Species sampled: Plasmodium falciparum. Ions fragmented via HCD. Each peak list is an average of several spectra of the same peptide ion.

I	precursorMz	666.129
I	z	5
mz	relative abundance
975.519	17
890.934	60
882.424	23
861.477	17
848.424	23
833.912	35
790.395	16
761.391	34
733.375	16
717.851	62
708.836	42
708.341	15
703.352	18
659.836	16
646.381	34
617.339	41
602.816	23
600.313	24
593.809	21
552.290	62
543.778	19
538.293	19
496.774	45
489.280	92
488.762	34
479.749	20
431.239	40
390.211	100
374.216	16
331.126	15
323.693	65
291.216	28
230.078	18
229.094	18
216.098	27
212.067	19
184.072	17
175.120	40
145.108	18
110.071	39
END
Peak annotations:
y3 390.211
y4 489.280
b3^2 323.693
b7^2 552.290
y15^2 890.934
b10-NH3^2 708.836
y5 617.339
y1 175.120
b5^2 431.239
y14^2 833.912
y7 761.391
b3 646.381
internal TN 216.098
y5-NH3 600.313
b8^2 602.816
y8 848.424
y15-NH3^2 882.424
b8-H2O^2 593.809
b6-NH3^2 479.749
b7-NH3^2 543.778
intact tag 145.108
internal ND 230.078
internal NN 229.094
b6 975.519
b5 861.477
y13^2 790.395
b9^2 659.836
b4^2 374.216
y12^2 733.375
y18^3 708.341
internal NDT 331.126
Assignment: [iTRAQ4plex]-K[iTRAQ4plex]NDTNNQTNDLNSNK[iTRAQ4plex]DETSGSQVTNR, probability 99%
Intensity explained: 78%